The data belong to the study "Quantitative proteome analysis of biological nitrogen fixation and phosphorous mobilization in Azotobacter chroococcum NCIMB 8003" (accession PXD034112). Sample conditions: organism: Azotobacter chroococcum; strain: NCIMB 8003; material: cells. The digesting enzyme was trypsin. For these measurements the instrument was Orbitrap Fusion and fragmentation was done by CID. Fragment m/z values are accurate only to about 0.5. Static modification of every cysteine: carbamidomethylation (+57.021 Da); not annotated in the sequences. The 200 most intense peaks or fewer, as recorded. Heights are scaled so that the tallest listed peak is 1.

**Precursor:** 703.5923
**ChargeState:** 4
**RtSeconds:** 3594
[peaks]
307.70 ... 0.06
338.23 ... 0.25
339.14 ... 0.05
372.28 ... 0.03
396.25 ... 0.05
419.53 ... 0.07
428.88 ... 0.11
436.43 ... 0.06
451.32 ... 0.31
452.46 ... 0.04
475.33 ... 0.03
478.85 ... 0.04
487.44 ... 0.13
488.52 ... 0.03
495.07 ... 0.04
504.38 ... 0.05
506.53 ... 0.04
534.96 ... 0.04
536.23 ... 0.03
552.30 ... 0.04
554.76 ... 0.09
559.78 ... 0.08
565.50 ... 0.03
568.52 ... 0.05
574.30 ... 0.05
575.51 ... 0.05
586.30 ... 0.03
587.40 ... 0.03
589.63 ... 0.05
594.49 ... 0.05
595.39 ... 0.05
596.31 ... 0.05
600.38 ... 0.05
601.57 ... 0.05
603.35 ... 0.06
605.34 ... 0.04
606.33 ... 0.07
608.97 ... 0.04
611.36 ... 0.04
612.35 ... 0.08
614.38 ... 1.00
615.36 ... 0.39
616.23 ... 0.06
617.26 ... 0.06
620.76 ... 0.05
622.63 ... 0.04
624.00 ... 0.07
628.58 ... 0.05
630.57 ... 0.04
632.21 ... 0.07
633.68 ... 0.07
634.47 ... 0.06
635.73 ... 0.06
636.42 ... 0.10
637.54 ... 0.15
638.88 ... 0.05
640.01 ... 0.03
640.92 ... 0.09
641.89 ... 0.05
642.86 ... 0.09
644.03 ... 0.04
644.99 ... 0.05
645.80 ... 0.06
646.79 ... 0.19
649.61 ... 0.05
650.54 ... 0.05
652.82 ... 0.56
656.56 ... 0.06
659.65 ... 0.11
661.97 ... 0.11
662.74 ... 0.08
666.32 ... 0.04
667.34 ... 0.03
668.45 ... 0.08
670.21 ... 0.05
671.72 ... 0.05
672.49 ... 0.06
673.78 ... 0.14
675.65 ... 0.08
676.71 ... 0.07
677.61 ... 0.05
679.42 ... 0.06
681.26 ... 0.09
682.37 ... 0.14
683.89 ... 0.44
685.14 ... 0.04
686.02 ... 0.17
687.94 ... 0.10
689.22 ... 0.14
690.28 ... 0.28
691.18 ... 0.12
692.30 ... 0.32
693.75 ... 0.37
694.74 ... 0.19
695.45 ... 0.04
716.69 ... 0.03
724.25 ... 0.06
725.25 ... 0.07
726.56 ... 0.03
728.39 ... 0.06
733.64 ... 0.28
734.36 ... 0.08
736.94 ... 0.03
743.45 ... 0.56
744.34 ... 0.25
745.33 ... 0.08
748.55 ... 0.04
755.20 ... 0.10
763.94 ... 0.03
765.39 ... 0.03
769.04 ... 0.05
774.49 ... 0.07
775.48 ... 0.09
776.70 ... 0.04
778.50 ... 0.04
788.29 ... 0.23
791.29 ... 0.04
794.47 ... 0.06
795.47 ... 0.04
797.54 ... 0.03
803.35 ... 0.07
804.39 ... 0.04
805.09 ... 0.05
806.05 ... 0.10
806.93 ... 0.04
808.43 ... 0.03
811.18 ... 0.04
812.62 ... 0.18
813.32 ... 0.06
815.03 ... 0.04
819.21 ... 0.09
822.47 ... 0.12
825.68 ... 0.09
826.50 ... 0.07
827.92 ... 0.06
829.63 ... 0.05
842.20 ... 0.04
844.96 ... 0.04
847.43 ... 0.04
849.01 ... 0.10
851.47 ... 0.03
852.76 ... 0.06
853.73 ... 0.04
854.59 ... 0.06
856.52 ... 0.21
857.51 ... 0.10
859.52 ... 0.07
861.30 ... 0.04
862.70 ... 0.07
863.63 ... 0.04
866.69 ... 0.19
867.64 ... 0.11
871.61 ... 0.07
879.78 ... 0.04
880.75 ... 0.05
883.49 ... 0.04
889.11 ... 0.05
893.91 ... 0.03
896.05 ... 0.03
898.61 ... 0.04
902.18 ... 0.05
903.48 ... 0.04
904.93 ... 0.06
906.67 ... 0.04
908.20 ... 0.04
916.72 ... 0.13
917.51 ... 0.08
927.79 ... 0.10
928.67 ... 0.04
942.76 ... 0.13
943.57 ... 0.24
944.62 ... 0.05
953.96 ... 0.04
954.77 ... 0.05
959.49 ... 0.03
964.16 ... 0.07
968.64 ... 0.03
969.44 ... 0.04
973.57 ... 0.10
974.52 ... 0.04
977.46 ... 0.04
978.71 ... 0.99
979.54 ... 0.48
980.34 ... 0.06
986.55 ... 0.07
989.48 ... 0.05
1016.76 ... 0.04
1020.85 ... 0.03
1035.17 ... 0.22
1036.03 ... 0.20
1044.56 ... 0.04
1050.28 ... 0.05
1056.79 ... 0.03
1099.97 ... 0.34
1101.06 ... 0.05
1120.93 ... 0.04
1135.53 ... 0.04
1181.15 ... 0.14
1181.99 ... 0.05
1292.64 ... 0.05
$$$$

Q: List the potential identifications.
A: VDYENRDDSESKVSPYALEYLYR, 99%

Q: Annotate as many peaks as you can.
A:
- y2, 338.23
- y6++, 428.88
- y3, 451.32
- y3 isotope, 452.46
- y4, 614.38
- y4 isotope, 615.36
- b17+++, 652.82
- y5, 743.45
- y5 isotope, 744.34
- y6, 856.52
- y6 isotope, 857.51
- b17++, 978.71
- b18++, 1035.17
- b19++, 1099.97
- b20++, 1181.15

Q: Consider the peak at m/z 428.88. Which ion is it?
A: Ion: y6++. m/z: 428.88. Corresponds to the last 6 residues (LEYLYR), charge 2+.

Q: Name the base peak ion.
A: What appears at m/z 614.38 is y4, namely the last 4 residues (YLYR), charge 1+.